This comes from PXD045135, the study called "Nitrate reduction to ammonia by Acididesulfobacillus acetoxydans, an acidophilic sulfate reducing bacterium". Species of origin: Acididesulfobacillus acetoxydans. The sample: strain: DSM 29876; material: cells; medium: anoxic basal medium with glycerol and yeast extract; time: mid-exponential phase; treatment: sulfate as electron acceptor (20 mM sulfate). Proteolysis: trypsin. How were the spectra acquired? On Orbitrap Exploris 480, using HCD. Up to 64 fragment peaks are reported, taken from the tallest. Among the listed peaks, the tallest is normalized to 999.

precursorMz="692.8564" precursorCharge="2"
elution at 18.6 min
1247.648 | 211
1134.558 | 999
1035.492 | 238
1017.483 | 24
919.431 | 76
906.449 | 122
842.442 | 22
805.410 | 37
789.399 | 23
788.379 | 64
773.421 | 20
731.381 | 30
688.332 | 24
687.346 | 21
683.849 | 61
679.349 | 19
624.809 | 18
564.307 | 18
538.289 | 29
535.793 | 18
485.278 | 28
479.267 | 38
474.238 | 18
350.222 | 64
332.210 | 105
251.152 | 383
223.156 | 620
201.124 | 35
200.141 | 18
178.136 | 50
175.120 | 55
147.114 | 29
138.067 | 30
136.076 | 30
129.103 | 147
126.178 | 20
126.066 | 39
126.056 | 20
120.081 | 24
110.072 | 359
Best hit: HIVETW(diox)LNNAR - 85%; alternatively anything else - 15%
PTMs: dioxidation on W6
Chemical formula: C60H93N19O19
Matched intensity: 80%
Source protein: Sulfite reductase (NADPH) (DEACI_0669, A0A8S0X3E4)
Order not fixed by the main ion series: T5-A10
Peak identities:
  175.120 y1
  906.449 y7
  1035.492 y8
  1134.558 y9
  1247.648 y10
  251.152 b2
  350.222 b3
  479.267 b4
  788.379 y6-NH3
  1017.483 y8-H2O
  332.210 b3-H2O
  223.156 a2
  683.849 prec-H2O(2+)
  110.072 imm H